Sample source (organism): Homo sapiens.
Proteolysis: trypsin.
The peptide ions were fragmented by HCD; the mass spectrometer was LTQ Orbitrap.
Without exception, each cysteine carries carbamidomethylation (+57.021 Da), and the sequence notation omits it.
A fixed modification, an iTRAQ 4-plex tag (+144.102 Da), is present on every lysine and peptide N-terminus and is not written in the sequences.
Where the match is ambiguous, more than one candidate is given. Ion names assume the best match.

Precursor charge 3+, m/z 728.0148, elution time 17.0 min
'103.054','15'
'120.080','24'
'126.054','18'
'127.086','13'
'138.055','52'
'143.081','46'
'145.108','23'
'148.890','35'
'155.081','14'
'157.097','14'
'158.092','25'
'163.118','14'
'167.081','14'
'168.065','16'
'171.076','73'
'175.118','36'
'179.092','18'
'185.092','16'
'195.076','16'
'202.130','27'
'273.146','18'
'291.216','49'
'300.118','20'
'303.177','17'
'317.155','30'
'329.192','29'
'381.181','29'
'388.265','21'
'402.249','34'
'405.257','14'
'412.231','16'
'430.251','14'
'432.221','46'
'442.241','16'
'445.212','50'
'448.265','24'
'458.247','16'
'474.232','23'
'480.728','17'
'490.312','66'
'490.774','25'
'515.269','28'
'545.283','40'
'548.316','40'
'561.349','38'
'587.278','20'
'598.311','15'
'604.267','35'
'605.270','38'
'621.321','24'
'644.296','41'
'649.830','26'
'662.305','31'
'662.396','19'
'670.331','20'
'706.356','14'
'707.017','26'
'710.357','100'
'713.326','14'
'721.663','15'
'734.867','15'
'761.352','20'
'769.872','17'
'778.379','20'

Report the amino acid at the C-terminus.
Lysine, written K.

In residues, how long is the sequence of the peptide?
17 residues long.

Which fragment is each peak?
y1 +K: 291.22
y3 +AQ: 490.31
y4 +A: 561.35
y5 +T: 662.40
b2 +ER: 430.25
b3 +N(deam): 545.28
b3(2+): 273.15
b5 +TD: 761.35
b5(2+): 381.18
b6(2+) +Q: 445.21
b7(2+) +A: 480.73
y2-17: 402.25
tag ion: 145.11

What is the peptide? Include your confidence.
ERN(deam)TDQASM(ox)PDNTAAQK - 0.85; alternatively ERN(deam)TDQASMP(ox)DNTAAQK - 0.10